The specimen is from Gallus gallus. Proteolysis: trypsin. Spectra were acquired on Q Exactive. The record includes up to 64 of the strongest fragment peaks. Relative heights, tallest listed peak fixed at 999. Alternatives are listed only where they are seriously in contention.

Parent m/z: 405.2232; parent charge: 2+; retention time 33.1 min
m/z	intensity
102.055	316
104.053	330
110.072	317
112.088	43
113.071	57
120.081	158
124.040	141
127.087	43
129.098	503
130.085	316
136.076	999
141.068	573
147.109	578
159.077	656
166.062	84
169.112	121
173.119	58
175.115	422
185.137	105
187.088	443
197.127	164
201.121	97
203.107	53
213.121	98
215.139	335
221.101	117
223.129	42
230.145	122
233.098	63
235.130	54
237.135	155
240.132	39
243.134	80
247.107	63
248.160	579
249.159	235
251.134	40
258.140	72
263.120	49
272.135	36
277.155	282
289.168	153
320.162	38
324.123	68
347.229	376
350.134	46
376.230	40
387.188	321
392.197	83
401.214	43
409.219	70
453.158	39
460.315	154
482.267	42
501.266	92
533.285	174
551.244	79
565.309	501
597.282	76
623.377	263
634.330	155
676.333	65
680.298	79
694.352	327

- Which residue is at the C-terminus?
  K (lysine).

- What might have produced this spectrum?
  GEYIVTK - 0.95

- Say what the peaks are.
  136.076 → Y immonium
159.077 → a2
248.160 → y2
347.229 → y3
102.055 → E immonium
130.085 → y1-NH3
623.377 → y5
460.315 → y4
350.134 → b3

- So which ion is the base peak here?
  m/z 136.076 corresponds to Y immonium, i.e. the immonium ion of tyrosine.